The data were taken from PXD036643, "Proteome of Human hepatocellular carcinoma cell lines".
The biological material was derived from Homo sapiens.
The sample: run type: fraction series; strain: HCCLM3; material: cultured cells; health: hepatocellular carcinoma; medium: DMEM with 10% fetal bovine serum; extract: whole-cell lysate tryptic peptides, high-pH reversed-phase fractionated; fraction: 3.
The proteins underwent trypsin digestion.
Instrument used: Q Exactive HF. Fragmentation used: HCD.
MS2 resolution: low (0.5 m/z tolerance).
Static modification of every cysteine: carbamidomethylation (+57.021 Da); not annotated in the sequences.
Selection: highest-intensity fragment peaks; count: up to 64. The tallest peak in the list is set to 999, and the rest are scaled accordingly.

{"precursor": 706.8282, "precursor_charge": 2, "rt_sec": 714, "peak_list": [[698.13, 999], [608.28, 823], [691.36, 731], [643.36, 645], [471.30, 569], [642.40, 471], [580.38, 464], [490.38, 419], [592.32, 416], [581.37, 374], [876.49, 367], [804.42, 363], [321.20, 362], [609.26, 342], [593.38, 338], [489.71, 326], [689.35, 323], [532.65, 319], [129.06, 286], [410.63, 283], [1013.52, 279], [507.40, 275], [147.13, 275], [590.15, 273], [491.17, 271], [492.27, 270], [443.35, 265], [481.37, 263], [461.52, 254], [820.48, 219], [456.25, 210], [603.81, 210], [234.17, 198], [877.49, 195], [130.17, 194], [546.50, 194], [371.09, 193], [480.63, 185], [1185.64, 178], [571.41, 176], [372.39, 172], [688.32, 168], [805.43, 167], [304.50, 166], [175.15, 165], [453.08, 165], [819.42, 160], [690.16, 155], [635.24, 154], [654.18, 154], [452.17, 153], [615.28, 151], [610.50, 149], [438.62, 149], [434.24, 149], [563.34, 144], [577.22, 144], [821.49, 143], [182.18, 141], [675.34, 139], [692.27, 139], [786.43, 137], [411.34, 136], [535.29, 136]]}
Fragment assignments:
y1: 175.15
y3: 434.24
b9++: 490.38
y8++: 507.40
b6-NH3 or y4-NH3: 577.22
y5: 691.36
y5 isotope: 692.27
parent-H2O++: 698.13
y6 or b8: 819.42
y7: 876.49
y7 isotope: 877.49
y8: 1013.52
y10: 1185.64
Putative peptide: QVGDHGKPCVCR - very strong, 99%
Modified residues: only the fixed ones; Molecular formula: C56H93N21O18S2; Error: -2.2 ppm; Matched intensity: 24%; Backbone bonds with an ion: 6 of 11; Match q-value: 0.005; Protein: Out at first protein homolog (OAF, Q86UD1); Neutral mass: 1411.642 Da